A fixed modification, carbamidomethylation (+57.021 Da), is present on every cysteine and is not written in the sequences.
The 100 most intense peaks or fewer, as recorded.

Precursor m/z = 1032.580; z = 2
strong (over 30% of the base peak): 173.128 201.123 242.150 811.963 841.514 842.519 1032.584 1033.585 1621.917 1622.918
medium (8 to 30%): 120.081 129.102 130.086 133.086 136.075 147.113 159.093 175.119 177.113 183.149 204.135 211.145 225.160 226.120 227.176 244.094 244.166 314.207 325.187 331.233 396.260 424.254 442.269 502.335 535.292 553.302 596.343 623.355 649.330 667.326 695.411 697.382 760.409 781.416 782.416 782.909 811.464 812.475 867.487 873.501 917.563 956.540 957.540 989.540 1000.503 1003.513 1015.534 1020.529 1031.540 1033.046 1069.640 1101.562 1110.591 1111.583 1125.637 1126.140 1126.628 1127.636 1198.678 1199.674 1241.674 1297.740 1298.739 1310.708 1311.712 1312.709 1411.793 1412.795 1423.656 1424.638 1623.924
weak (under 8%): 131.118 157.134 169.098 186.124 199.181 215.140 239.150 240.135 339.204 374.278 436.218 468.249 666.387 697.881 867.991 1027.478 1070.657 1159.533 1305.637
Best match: SLLQPLNVEIDPEIQKVK selected as M+1
Estimated confidence: 0.55
Close rivals: SLLQPLN(+0.98)VEIDPEIQKVK (0.20); SLLQ(+0.98)PLNVEIDPEIQKVK (0.15)
Protein: Keratin, type II cytoskeletal 1 (KRT1, P04264); Residues: 160-177; Protein's organism: Homo sapiens
Assigned peaks, assuming the first: 129.102 y1-H2O | 130.086 y1-NH3 | 147.113 y1 | 173.128 a2 | 201.123 b2 | 314.207 b3 | 325.187 int PLN | 339.204 int LQP | 374.278 y3 | 424.254 b4-H2O | 442.269 b4 | 468.249 int PEIQ | 502.335 y4 | 553.302 int PLNVE | 596.343 int PEIQK | 666.387 int PLNVEI | 695.411 int PEIQKV | 697.382 y12-H2O(2+) | 697.881 y12-H2O(2+) iso1 | 811.464 y14(2+) | 811.963 y14(2+) iso1 | 841.514 y7 | 842.519 y7 iso1 | 956.540 y8 | 957.540 y8 iso1 | 1069.640 y9 | 1198.678 y10 | 1199.674 y10 iso1 | 1297.740 y11 | 1298.739 y11 iso1 | 1411.793 y12 | 1412.795 y12 iso1 | 1621.917 y14 | 1622.918 y14 iso1 | 1623.924 y14 iso2

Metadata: The origin of the sample is Homo sapiens. Sample conditions: run type: fraction series; strain: HEK293; material: cells; dose: 250 µg peptide; fraction: 03. Tandem mass spectra were obtained by HCD.